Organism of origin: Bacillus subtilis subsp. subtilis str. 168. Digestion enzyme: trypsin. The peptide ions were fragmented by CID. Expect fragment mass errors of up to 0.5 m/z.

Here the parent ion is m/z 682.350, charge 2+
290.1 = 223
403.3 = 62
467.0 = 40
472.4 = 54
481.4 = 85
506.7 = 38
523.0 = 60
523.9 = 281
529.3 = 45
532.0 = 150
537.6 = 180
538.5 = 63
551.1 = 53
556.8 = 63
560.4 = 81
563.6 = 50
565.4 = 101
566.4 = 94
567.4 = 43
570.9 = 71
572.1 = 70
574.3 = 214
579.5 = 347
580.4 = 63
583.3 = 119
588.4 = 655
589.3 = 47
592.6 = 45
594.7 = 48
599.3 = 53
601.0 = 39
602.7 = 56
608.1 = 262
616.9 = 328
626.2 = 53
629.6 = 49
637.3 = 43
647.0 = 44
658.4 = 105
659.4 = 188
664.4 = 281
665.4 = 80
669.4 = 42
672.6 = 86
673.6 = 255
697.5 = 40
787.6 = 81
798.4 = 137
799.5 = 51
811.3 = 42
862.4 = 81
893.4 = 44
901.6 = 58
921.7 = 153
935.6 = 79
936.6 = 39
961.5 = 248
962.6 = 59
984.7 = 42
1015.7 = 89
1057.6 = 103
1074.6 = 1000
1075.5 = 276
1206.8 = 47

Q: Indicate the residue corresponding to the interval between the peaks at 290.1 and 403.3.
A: The gap amounts to 113.2; the matching residue is leucine or isoleucine (L/I) at residue mass 113.1.

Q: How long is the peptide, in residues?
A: 12 residues.

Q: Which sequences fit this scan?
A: YGQNNERVITGL (almost certain)

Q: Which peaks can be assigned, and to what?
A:
290.1	y3
403.3	y4
481.4	b8^2
560.4	b5-17
579.5	b10-18^2
588.4	b10^2
601.0	y11^2
616.9	b11^2
658.4	y6
673.6	precursor-18^2
787.6	y7
862.4	b7
901.6	y8
961.5	b8
962.6	b8 iso1
1015.7	y9
1057.6	b9-17
1074.6	b9
1075.5	b9 iso1